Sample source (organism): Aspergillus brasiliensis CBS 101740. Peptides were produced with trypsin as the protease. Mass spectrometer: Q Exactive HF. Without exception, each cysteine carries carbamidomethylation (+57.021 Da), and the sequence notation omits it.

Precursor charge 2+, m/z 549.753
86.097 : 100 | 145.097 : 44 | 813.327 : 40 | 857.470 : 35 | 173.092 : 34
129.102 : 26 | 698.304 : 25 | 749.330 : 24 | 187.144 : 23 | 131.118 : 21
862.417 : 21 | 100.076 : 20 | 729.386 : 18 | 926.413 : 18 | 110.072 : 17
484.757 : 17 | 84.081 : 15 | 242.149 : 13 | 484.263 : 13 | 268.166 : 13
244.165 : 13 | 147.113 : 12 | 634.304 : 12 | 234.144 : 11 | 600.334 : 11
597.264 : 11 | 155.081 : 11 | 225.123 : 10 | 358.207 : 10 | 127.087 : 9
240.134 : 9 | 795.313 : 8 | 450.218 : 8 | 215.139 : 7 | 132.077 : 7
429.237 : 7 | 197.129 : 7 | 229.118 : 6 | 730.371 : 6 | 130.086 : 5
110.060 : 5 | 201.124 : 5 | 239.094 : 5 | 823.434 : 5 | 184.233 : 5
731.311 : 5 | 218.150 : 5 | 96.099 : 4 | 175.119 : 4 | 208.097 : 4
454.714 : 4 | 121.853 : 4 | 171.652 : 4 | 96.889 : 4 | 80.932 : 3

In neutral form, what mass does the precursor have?
1097.491 Da, which is the difference m/z − 1.00728 multiplied by 2.

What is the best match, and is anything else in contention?
* ATLDTM(ox)SESK | almost certain, 99%

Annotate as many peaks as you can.
86.097 Imm-L/I, 145.097 a(2), 813.327 y(7), 173.092 b(2), 129.102 y(1)-18, 698.304 y(6), 749.330 y(7)-64, 187.144 internal-TL-28, 862.417 y(8)-64, 926.413 y(8), 84.081 Imm-K-17, 268.166 b(3)-18, 147.113 y(1), 634.304 y(6)-64, 234.144 y(2), 155.081 b(2)-18, 795.313 y(7)-18, 450.218 y(4), 215.139 internal-TL, 197.129 internal-TL-18, 229.118 internal-LD, 130.086 y(1)-17, 201.124 internal-LD-28

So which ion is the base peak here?
Assignment for m/z 86.097: Imm-L/I, i.e. the immonium ion of leucine or isoleucine.

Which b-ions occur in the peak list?
b2.

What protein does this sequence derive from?
Nephrocystin 3-like N-terminal domain-containing protein (ASPBRDRAFT_211648, A0A1L9U3L0), residues 1435 to 1444.

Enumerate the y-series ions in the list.
y1, y2, y4, y6, y7 and y8.